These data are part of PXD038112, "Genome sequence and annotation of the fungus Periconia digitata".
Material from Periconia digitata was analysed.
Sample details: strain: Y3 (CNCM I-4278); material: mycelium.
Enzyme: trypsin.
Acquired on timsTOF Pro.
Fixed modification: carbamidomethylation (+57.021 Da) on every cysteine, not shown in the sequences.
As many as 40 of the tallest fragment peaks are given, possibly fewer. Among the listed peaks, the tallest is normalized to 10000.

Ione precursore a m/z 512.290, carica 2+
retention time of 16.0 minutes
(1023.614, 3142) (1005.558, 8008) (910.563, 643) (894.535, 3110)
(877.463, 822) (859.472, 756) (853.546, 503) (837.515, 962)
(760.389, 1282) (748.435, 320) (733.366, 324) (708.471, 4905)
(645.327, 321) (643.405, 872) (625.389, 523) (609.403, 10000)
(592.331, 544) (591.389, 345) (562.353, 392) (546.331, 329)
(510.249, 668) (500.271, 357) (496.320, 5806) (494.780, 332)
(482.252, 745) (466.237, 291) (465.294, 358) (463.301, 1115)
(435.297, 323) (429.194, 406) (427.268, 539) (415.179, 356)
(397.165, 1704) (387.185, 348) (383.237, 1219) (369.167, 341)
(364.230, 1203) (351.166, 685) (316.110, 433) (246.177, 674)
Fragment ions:
- y2, 246.177
- y3, 383.237
- y4, 496.320
- y5, 609.403
- y6, 708.471
- y7, 837.515
- y8, 894.535
- b3, 316.110
- b4, 415.179
- b8, 877.463
- b4-H2O, 397.165
- b5-H2O, 510.249
- b7-H2O, 760.389
- a4, 387.185
- internal LLH, 364.230
- internal VLLH, 463.301
Peptide: EGEVLLHVK, secure
Modifications: none | Molecular formula: C46H78N12O14 | Explained intensity: 62% | Bonds covered: 8 of 8 | Organism: Periconia digitata | Precursor neutral mass: 1022.565 Da